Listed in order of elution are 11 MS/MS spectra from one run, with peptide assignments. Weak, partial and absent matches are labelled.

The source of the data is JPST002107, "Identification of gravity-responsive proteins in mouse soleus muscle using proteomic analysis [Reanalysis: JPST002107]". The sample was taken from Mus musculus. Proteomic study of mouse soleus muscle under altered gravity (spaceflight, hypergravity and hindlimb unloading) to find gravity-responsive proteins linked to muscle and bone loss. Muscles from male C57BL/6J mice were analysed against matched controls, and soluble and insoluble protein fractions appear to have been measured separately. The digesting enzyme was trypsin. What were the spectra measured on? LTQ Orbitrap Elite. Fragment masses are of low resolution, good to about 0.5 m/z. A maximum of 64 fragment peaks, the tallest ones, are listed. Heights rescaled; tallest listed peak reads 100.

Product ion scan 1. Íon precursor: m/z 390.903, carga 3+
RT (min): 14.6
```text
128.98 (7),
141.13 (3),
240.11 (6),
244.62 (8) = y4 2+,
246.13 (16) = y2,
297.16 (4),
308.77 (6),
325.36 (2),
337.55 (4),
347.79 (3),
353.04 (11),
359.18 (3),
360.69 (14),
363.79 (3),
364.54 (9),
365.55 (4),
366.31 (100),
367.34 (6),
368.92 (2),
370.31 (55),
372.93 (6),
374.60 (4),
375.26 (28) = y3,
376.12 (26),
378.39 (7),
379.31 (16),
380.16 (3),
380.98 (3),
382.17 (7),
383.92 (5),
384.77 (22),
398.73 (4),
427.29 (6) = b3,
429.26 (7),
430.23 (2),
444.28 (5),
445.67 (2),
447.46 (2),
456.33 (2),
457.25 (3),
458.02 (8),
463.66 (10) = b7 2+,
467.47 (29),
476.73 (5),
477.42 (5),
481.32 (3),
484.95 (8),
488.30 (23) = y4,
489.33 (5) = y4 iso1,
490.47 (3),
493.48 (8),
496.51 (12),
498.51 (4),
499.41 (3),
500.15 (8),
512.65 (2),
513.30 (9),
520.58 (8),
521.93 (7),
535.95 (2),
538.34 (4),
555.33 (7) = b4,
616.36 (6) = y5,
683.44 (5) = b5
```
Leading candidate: K(+57.02)QIQKLEAR
Estimated probability: 0.25
Competing matches: (+57.02)-KQIQKLEAR - 0.10; (+57.02)-KQLQKLEAR - 0.10; something else - 0.55

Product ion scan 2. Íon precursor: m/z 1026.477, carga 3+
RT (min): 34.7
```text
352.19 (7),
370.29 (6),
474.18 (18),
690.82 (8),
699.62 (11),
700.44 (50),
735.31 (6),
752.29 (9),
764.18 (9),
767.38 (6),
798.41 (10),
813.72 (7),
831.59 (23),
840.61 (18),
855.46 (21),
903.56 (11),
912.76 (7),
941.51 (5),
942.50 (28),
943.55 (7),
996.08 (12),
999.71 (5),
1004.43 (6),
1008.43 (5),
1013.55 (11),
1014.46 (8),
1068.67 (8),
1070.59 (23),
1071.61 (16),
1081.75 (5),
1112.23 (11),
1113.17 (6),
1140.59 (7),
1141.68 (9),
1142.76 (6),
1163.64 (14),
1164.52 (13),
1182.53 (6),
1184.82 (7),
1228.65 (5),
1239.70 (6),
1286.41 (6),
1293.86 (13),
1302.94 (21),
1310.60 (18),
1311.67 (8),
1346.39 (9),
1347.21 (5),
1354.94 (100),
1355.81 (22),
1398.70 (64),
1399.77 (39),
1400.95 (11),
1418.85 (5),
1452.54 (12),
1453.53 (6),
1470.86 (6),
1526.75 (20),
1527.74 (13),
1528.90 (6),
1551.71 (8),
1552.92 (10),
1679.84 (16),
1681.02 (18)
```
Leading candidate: no reliable match

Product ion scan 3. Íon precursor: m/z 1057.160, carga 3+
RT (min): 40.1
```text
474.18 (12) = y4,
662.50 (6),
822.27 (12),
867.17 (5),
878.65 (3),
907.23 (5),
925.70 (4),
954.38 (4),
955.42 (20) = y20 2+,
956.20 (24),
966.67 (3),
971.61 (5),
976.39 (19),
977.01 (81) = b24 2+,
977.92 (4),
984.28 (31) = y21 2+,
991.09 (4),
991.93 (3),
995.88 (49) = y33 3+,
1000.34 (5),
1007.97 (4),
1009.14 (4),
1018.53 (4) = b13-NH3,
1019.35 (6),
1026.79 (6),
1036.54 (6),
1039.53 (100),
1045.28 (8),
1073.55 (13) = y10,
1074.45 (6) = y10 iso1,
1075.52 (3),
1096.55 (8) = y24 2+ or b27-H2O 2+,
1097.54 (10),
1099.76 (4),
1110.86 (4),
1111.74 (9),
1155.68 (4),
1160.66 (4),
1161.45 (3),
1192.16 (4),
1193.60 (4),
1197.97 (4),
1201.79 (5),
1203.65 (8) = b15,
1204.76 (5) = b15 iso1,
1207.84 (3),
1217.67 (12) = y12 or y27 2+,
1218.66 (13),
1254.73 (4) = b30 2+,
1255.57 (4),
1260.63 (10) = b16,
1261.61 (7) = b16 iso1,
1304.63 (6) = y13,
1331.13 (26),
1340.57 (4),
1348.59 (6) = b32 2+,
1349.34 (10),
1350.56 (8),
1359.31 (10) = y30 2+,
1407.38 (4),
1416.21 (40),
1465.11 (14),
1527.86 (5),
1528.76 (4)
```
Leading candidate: GGAGP(+15.99)PGPEGGKGPAGPP(+15.99)GPP(+15.99)GASGSP(+15.99)GLQGMP(+15.99)GER
Estimated probability: 0.25
Competing matches: GGAGPP(+15.99)GPEGGKGPAGPP(+15.99)GPP(+15.99)GASGSPGLQGM(+15.99)P(+15.99)GER - 0.10; something else - 0.65
The doubt is over which residue is modified.

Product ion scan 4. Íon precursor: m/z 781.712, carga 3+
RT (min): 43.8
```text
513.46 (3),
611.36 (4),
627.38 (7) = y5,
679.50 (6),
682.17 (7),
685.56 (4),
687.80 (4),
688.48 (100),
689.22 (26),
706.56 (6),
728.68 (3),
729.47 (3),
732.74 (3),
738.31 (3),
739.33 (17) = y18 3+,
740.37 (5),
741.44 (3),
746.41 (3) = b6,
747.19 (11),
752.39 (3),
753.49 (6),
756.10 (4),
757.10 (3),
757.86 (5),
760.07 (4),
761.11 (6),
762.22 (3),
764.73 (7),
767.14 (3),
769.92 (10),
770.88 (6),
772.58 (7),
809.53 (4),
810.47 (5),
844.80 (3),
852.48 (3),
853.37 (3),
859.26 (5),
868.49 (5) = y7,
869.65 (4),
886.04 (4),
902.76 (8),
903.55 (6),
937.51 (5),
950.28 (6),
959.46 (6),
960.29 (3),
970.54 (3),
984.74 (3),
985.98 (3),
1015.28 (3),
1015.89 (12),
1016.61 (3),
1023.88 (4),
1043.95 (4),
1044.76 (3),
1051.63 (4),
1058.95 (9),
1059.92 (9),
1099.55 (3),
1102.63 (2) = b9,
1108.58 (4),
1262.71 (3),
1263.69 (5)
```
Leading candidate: KKM(+57.02)EGDLNEMEIQLNHSNR
Estimated probability: 0.10
Competing matches: KK(+57.02)MEGDLNEMEIQLNHSNR - 0.05; (+57.02)-KKMEGDLNEMEIQLNHSNR - 0.05; K(+57.02)KMEGDLNEMEIQLNHSNR - 0.05; something else - 0.75
The doubt is over which residue is modified.

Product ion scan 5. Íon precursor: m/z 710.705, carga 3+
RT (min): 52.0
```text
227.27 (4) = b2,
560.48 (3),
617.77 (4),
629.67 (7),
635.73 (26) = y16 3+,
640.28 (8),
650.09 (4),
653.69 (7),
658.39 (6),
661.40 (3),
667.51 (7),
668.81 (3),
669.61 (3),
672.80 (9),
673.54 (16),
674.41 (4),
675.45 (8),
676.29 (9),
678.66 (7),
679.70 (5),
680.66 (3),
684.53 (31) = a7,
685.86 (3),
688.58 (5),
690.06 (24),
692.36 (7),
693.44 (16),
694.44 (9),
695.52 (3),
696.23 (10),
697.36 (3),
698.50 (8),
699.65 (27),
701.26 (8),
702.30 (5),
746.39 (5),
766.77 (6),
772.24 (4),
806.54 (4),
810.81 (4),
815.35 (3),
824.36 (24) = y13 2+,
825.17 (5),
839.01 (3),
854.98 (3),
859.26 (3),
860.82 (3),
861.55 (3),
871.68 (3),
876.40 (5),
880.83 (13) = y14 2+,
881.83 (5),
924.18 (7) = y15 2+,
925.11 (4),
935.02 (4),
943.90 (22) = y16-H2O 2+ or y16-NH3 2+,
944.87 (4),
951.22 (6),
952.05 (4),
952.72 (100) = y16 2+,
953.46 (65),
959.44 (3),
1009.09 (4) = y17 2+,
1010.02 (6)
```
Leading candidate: LLGSIDIDHTQYKFGH(+57.02)TK
Estimated probability: 0.15
Competing matches: LLGSIDIDHTQYK(+57.02)FGHTK - 0.15; LLGSIDIDH(+57.02)TQYKFGHTK - 0.05; something else - 0.65
The doubt is over which residue is modified.

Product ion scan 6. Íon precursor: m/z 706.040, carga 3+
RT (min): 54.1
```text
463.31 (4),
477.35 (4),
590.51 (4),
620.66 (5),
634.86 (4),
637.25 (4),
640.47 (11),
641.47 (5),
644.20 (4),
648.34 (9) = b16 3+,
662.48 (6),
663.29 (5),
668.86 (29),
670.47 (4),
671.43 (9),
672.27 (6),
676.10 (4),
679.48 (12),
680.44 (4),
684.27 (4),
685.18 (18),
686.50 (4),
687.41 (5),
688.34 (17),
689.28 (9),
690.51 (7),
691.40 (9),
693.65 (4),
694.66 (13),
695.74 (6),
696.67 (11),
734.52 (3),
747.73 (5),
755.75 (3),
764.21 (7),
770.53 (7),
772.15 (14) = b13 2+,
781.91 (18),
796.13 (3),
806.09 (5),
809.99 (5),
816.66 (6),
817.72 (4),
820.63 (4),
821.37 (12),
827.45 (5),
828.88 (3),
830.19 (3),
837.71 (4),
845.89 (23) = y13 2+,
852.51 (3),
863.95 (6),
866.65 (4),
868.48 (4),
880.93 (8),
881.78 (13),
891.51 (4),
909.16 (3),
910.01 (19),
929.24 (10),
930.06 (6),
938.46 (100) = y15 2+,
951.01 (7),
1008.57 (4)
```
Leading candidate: IKNAYEESLDHLETLK(+57.02)R
Estimated probability: 0.40
Competing matches: IKNAYEESLDHLE(+57.02)TLKR - 0.20; IKNAYEESLDH(+57.02)LETLKR - 0.10; something else - 0.30
The doubt is over which residue is modified.

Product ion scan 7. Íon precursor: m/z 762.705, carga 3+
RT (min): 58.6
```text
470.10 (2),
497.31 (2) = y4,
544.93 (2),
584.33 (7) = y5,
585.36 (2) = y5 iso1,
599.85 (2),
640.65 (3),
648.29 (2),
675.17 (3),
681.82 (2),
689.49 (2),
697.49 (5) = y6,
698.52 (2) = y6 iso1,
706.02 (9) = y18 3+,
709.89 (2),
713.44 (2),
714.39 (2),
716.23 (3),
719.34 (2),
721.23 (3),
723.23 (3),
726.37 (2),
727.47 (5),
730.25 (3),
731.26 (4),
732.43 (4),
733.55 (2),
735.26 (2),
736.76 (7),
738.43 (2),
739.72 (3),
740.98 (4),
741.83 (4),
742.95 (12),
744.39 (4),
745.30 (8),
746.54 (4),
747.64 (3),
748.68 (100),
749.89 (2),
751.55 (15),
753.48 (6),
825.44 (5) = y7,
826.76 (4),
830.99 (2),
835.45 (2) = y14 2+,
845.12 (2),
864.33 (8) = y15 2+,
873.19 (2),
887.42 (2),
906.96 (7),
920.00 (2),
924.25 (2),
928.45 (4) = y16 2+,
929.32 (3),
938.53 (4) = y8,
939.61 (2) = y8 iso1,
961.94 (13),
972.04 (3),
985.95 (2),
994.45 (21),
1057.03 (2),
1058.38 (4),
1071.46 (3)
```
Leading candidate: K(+43.01)KMEGDLNEMEIQLSHANR
Estimated probability: 0.45
Competing matches: (+43.01)-KKMEGDLNEMEIQLSHANR - 0.25; KK(+43.01)MEGDLNEMEIQLSHANR - 0.20
The doubt is over which residue is modified.

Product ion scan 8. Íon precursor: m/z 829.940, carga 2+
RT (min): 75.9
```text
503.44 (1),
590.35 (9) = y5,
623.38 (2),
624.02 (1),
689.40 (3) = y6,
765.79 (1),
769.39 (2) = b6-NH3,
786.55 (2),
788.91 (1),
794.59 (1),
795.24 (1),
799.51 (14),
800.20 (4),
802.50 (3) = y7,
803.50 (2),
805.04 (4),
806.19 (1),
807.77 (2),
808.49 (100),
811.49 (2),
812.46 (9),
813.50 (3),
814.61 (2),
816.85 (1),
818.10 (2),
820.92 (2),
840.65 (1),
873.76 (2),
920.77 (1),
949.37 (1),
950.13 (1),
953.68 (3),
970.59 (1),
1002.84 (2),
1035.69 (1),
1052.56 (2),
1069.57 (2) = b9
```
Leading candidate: QLDEK(+43.01)EALVSQLSR
Estimated probability: 0.30
Competing matches: (+43.01)-QLDEKEALVSQLSR - 0.05; something else - 0.65
The doubt is over which residue is modified.

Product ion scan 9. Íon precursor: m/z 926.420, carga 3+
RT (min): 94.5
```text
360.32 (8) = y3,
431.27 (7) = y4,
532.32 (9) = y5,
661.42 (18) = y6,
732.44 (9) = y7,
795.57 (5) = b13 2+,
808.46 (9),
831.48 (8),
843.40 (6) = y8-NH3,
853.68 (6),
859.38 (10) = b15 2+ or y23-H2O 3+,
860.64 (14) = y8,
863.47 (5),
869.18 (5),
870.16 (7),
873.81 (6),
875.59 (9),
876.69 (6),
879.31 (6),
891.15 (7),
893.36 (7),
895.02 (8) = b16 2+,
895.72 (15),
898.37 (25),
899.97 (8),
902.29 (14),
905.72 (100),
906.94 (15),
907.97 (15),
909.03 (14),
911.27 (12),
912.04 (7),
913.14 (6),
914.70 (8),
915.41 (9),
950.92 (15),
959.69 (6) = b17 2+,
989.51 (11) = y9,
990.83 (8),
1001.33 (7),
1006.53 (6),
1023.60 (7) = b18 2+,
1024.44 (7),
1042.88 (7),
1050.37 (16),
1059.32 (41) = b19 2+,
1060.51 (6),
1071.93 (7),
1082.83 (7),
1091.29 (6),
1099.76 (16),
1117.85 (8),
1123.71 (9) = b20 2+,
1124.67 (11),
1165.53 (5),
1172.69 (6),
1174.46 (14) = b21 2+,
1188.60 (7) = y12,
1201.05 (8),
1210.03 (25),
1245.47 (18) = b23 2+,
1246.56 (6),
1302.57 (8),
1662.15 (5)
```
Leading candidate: AIM(+15.99)TYVS(-18.01)C(+57.02)FYHAFAGAEQAETAANR
Estimated probability: 0.75
Competing matches: AIM(+15.99)T(-18.01)YVSC(+57.02)FYHAFAGAEQAETAANR - 0.10; something else - 0.15
The doubt is over which residue is modified.

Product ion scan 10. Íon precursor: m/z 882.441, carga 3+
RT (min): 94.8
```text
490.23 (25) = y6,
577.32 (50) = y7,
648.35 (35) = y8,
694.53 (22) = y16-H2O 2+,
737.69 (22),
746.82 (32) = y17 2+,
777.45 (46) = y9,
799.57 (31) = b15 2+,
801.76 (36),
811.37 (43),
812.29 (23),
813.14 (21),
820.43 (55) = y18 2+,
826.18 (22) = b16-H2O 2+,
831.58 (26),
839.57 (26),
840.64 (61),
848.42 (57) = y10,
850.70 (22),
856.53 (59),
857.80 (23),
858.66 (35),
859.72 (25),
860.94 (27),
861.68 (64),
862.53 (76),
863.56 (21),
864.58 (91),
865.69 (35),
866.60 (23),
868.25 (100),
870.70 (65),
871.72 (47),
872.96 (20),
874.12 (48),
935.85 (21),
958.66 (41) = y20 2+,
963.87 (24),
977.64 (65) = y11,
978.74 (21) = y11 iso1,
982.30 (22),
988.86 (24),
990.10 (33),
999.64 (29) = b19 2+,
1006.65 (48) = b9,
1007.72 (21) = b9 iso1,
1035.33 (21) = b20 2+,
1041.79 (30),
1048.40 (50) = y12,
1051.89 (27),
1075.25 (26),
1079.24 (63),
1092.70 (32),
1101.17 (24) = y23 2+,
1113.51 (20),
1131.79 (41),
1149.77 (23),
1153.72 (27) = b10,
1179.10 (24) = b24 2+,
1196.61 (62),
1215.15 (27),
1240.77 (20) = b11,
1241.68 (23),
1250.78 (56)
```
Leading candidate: SSVK(+43.01)TLAYLFSGAQTAEAEASSGGAAK
Estimated probability: 0.75
Competing matches: (+43.01)-SSVKTLAYLFSGAQTAEAEASSGGAAK - 0.10; something else - 0.15
The doubt is over which residue is modified.

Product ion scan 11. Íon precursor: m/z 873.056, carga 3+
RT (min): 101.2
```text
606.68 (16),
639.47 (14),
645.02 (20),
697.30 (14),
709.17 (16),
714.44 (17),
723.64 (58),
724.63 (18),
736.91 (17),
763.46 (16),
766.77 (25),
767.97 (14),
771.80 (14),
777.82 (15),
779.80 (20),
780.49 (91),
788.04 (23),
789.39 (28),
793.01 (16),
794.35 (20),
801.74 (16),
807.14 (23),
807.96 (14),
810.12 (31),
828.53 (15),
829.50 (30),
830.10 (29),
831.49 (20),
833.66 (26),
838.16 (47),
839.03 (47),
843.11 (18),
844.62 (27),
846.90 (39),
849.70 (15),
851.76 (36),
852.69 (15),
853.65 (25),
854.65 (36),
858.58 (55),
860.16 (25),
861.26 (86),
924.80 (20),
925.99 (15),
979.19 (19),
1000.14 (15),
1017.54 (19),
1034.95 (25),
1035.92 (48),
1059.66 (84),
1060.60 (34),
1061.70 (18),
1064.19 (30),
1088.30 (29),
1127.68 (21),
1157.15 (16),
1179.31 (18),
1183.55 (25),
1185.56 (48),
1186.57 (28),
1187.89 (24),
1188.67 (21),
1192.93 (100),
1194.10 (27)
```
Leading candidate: no reliable match